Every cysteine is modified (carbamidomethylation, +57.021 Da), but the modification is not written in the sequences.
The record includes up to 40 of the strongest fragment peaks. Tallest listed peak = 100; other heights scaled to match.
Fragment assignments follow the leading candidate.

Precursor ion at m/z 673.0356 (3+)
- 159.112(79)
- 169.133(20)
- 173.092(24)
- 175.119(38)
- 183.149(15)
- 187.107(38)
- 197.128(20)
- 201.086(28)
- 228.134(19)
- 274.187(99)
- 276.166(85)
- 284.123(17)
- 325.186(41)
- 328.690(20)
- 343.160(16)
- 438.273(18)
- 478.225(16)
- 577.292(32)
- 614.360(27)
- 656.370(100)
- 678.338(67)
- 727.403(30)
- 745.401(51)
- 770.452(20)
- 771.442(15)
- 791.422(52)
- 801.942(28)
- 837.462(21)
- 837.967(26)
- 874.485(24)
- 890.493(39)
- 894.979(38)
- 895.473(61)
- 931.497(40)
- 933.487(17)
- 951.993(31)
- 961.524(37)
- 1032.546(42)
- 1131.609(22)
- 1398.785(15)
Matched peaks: 175.119 = y_1 +R; 276.166 = y_2 +T; 478.225 = y_4 +SD; 577.292 = y_5 +V; 678.338 = y_6 +T; 791.422 = y_7 +L; 890.493 = y_8 +V; 961.524 = y_9 +A; 1398.785 = y_13; 201.086 = b_2 +AE; 284.123 = b_3-H2O; 173.092 = a_2; 325.186 = int. PLN; 438.273 = int. PLNI
What it could be:
- AETAFVPLNIAVLTVSDTR - 0.99
Theoretical neutral mass: 2016.0892 Da | Cleavages seen: 10 of 18 | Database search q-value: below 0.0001 | Protein: Molybdenum cofactor biosynthesis protein B (moaB2, Q9HZH7) | Protein positions: 5-23 | Residues whose order the peaks leave open: A1-E2, T3-V6, P7-I10, S16-D17
Further peaks fit a co-eluting peptide: SVTSPVSLIVTGFAPVADVR/3 at m/z 672.38, with 187.107 = b_2; 274.187 = y_2; 656.370 = y_6; 727.403 = y_7; 931.497 = y_9; 1032.546 = y_10; 1131.609 = y_11

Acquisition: This sample is of Pseudomonas aeruginosa PAO1 origin. Experimental condition: material: cells; medium: M9 minimal medium; time: 16 h (mid-log phase). The enzyme used for digestion was trypsin. The peptides were measured on Q Exactive.